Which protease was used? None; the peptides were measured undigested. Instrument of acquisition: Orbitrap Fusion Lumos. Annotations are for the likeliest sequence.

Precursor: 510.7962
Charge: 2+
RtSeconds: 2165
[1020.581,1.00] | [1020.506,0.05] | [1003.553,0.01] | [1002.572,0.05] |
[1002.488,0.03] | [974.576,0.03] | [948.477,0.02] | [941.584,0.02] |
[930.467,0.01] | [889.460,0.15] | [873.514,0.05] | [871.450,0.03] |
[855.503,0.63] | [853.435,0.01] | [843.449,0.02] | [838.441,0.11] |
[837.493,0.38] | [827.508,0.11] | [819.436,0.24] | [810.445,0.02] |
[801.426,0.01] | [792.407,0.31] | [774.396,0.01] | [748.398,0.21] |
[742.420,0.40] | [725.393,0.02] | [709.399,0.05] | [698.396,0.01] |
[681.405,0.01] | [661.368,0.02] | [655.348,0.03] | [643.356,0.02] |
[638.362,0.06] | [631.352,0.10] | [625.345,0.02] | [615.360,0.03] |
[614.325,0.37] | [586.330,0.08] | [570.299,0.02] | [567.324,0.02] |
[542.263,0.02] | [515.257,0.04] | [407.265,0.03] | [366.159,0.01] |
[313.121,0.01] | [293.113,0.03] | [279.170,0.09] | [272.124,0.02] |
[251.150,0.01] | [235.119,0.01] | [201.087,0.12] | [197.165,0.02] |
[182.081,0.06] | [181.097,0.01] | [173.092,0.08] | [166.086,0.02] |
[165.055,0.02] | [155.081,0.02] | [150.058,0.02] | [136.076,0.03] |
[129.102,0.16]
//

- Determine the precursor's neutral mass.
  (m/z − 1.00728) × 2 = 1019.578 Da.

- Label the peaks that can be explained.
  * 166.086 = y1
* 279.170 = y2
* 407.265 = y3
* 515.257 = b5
* 614.325 = b6
* 742.420 = b7
* 855.503 = b8
* 725.393 = b7-NH3
* 837.493 = b8-H2O
* 586.330 = a6
* 827.508 = a8
* 1020.581 = p

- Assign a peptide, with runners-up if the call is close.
  REAGTVKLF [99%]
Likely interfering peptide: MPHIKTYM/2 at m/z 510.75, with y1 150.058, y2 313.121, b3 366.159, y4 542.263, y5 655.348, y6 792.407, b7 871.450, y7 889.460